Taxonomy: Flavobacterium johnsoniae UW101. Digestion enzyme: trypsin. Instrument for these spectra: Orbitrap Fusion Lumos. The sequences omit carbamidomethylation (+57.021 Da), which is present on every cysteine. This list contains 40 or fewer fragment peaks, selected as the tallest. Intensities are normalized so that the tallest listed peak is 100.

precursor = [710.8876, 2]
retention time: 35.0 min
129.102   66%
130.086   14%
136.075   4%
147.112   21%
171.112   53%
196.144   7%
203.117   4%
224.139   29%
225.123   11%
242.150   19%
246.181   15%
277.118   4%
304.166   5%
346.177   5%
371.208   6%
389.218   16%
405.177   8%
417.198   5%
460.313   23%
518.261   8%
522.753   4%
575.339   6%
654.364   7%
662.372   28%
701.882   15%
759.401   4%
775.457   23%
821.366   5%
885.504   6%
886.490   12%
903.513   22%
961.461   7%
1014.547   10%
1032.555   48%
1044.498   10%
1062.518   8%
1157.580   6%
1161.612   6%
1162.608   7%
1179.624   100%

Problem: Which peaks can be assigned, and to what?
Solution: 129.102 y1-H2O | 130.086 y1-NH3 | 147.112 y1 | 224.139 b2-H2O | 225.123 b2-NH3 | 242.150 b2 | 246.181 y2 | 277.118 internal FE | 371.208 b3-H2O | 389.218 b3 | 405.177 internal FEQ | 417.198 internal LSDT | 460.313 y4 | 518.261 b4 | 522.753 b9-H2O²⁺ | 575.339 y5 | 654.364 y11²⁺ | 662.372 y6 | 701.882 p-H2O²⁺ | 759.401 b6 | 775.457 y7 | 885.504 y8-H2O | 886.490 y8-NH3 | 903.513 y8 | 961.461 b8 | 1014.547 y9-H2O | 1032.555 y9 | 1044.498 b9-H2O | 1062.518 b9 | 1157.580 b10-H2O | 1161.612 y10-H2O | 1162.608 y10-NH3 | 1179.624 y10

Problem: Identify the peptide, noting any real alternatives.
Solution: [+42.0106]-AKFEQLSDTLVK
Reliability: strong

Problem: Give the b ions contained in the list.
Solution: b2, b3, b4, b6, b8 and b9.

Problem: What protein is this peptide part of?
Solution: Chaperone protein DnaK (dnaK, A5FGL1), residues 297 to 308.